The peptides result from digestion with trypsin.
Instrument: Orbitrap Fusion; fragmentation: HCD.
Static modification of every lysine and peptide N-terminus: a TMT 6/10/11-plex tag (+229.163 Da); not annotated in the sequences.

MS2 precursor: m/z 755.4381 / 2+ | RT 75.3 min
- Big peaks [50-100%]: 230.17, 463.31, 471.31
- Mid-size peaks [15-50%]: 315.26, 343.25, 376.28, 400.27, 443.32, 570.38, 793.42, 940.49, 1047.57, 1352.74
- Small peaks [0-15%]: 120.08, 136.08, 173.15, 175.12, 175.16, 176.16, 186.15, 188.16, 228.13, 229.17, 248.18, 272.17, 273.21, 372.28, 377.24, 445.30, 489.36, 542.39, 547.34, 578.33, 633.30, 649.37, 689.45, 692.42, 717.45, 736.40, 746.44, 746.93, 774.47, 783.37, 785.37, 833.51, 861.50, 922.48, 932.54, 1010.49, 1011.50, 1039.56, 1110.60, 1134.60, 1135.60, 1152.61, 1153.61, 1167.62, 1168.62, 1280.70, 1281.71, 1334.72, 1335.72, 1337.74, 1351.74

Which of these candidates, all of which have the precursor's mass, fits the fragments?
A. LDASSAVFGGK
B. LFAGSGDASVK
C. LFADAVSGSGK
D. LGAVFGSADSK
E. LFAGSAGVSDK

Answer: D (LGAVFGSADSK).

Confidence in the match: 99%
Fragment annotation: 120.08 = imm. F, 228.13 = internal GAV, 230.17 = whole tag, 315.26 = a1, 343.25 = b1, 372.28 = a2, 376.28 = y1, 400.27 = b2, 443.32 = a3, 445.30 = y2-H2O, 463.31 = y2, 471.31 = b3, 542.39 = a4, 570.38 = b4, 578.33 = y3, 649.37 = y4, 689.45 = a5, 717.45 = b5, 736.40 = y5, 746.44 = precursor-H2O²⁺, 746.93 = precursor-H2O²⁺ M+1, 774.47 = b6, 793.42 = y6, 833.51 = a7, 861.50 = b7, 922.48 = y7-H2O, 932.54 = b8, 940.49 = y7, 1039.56 = y8, 1047.57 = b9, 1110.60 = y9, 1134.60 = b10, 1135.60 = b10 M+1, 1167.62 = y10, 1168.62 = y10 M+1